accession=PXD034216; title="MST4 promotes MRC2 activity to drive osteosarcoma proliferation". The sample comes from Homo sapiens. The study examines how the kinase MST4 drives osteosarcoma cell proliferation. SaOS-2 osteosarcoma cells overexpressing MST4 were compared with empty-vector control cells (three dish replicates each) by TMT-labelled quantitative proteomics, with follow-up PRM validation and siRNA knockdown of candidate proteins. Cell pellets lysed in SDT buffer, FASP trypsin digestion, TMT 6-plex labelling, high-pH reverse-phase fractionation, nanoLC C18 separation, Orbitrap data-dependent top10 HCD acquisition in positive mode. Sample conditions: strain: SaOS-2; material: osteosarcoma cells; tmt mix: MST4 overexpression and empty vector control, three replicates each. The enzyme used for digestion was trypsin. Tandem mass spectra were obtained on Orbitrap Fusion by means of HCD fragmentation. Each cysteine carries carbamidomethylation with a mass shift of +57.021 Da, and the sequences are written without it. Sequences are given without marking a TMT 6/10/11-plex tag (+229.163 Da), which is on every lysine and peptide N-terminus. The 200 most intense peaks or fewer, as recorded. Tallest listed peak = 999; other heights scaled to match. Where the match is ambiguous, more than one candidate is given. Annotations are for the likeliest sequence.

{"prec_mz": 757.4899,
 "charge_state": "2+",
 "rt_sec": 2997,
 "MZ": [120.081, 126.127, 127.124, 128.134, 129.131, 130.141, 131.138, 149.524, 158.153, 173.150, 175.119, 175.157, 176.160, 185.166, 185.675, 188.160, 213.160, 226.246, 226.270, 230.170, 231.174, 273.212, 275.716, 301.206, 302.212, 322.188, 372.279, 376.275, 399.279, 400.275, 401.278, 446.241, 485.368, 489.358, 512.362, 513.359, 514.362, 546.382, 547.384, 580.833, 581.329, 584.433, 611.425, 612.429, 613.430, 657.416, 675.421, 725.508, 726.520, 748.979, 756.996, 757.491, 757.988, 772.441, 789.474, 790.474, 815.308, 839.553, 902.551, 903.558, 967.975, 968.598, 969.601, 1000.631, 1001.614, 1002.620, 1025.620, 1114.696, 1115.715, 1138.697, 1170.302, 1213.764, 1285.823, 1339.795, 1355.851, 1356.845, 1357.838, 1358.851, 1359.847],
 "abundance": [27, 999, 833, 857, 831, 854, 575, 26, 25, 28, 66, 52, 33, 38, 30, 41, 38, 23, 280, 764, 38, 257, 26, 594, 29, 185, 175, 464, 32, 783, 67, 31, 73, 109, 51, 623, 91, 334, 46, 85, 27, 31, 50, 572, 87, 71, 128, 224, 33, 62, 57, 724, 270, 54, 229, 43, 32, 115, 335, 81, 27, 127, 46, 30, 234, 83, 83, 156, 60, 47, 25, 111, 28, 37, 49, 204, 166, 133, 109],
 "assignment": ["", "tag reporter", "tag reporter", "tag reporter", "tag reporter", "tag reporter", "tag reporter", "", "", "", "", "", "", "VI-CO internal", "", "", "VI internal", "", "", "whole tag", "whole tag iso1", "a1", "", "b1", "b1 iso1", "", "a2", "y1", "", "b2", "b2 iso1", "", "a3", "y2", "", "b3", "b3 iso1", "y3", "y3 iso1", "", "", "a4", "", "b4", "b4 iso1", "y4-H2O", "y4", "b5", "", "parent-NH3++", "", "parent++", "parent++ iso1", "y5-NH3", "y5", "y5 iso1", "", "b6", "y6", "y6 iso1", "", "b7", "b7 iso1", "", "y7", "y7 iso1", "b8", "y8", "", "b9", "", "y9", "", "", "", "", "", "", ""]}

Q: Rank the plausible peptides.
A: AVIVLNEGIK
Reliability: 0.99